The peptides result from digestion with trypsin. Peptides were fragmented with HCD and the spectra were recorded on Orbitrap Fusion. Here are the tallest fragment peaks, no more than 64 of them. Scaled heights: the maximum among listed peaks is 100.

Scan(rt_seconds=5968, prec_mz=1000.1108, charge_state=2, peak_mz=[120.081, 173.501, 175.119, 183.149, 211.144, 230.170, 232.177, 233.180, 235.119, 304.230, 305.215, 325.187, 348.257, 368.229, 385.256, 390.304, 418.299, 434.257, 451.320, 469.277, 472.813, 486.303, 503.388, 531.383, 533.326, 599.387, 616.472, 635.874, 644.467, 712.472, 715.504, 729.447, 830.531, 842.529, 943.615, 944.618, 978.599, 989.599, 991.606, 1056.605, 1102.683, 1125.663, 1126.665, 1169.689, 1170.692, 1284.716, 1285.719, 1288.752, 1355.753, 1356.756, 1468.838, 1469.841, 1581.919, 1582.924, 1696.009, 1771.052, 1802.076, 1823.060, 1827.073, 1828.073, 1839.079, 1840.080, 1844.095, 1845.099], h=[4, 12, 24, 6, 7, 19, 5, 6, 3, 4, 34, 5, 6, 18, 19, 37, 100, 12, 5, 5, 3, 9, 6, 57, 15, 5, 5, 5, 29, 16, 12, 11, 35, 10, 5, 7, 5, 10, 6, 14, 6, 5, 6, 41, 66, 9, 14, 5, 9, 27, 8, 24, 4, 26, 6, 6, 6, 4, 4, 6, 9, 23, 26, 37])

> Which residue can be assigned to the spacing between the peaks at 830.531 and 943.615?
With a residue mass of 113.084, leucine or isoleucine (L/I) matches the gap of 113.084.

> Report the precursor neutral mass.
1998.207 Da. Working: subtract the proton mass 1.00728 from the m/z, then multiply by 2.

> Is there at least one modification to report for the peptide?
Yes, this peptide has a TMTpro tag on the N-terminus.

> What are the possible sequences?
[+304.2071]-LLLADLGGTELLTPLR (0.99)

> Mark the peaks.
418.299: b1, 531.383: b2, 1169.689: y11, 390.304: a1, 830.531: b5, 305.215: whole tag, 644.467: b3, 175.119: y1, 385.256: y3, 368.229: y3-NH3, 712.472: y6, 1056.605: y10, 1285.719: y12 isotope, 715.504: b4, 1284.716: y12, 1355.753: y13, 486.303: y4, 1468.838: y14, 211.144: PL internal, 503.388: a2, 183.149: PL-CO internal, 991.606: precursor-NH3++, 943.615: b6, 469.277: y4-NH3, 599.387: y5, 616.472: a3, 1581.919: y15